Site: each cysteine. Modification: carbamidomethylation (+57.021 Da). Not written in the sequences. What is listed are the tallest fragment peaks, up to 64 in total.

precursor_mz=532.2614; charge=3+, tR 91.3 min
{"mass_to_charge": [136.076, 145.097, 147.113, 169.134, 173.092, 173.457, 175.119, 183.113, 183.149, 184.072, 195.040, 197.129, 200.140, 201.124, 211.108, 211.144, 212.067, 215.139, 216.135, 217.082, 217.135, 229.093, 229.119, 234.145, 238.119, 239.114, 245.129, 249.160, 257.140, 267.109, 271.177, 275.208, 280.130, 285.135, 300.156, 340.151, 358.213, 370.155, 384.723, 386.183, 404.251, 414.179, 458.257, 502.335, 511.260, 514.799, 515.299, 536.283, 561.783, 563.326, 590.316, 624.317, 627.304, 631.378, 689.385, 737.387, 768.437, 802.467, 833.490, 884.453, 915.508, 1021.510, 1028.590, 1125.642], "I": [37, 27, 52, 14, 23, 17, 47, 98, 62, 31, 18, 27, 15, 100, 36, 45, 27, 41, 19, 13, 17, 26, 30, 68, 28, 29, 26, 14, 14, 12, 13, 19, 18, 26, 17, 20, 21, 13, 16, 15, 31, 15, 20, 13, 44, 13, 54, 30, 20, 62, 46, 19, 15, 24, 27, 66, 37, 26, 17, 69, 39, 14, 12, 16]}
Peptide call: NNLMTHFFGEGISK (prob. 99%)
Intensity explained: 28%; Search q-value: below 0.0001; Protein: ABC transporter, ATP-binding protein (rbsA, D5RDK3); Organism: Fusobacterium nucleatum; Residues the ladder does not order: G9-E10, G11-I12
Peaks accounted for: 147.113: y1 | 212.067: b2-NH3 | 216.135: y2-H2O | 229.093: b2 | 234.145: y2 | 300.156: int. EGI | 370.155: int. MTH | 386.183: int. THF | 404.251: y4 | 511.260: y9²⁺ | 561.783: y10²⁺ | 590.316: y6 | 627.304: y11²⁺ | 737.387: y7 | 884.453: y8 | 1021.510: y9

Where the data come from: Species of origin: Fusobacterium nucleatum subsp. nucleatum ATCC 23726. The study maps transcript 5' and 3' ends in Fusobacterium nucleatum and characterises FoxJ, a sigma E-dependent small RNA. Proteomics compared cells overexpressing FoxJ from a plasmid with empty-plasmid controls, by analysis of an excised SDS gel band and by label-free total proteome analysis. Conditions of this sample: strain: ATCC 23726; material: cells; genome: NZ_CP028109.1. Proteins were cut into peptides with trypsin. Measured on Orbitrap Fusion (HCD).